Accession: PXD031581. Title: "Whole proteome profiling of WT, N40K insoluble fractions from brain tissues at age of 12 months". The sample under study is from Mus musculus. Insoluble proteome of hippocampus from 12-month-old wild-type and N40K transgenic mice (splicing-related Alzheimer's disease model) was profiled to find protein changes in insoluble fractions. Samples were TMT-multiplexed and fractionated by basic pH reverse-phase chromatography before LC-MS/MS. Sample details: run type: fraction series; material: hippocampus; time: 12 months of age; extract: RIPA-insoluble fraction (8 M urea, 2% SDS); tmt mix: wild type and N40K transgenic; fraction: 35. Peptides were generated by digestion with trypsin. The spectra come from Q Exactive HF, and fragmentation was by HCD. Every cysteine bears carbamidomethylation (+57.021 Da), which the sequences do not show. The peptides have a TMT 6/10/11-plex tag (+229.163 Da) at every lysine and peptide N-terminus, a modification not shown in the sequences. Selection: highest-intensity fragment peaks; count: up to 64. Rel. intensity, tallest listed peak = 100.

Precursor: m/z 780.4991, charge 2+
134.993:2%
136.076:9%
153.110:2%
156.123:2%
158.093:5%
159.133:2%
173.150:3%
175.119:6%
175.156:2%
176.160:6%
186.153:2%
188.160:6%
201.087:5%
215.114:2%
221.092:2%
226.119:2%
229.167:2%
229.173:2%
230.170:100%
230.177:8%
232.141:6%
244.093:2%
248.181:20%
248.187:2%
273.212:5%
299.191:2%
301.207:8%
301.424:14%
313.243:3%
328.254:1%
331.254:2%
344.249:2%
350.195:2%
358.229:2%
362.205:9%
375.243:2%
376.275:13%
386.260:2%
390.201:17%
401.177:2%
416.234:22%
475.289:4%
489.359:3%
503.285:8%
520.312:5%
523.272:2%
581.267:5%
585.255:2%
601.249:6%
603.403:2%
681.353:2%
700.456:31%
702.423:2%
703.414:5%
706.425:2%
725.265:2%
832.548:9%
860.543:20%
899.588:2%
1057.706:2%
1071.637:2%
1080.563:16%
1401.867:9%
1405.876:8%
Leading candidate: CIKPNLK (99%)
Elemental formula: C62[13C]12H129N14[15N]3O16S; Calculated monoisotopic mass: 1558.9838 Da; Explained intensity: 48%; Backbone bonds with an ion: 6 of 6; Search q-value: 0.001; Source protein: Unconventional myosin-VI (Myo6, Q64331); Position in protein: 668-674; Protein's organism: Mus musculus; Order taken from the database: none
Identified fragments: 230.170 (whole tag), 362.205 (a1), 376.275 (y1), 390.201 (b1), 475.289 (a2), 489.359 (y2), 503.285 (b2), 603.403 (y3), 700.456 (y4), 832.548 (a3), 860.543 (b3), 1057.706 (y5), 1071.637 (b5)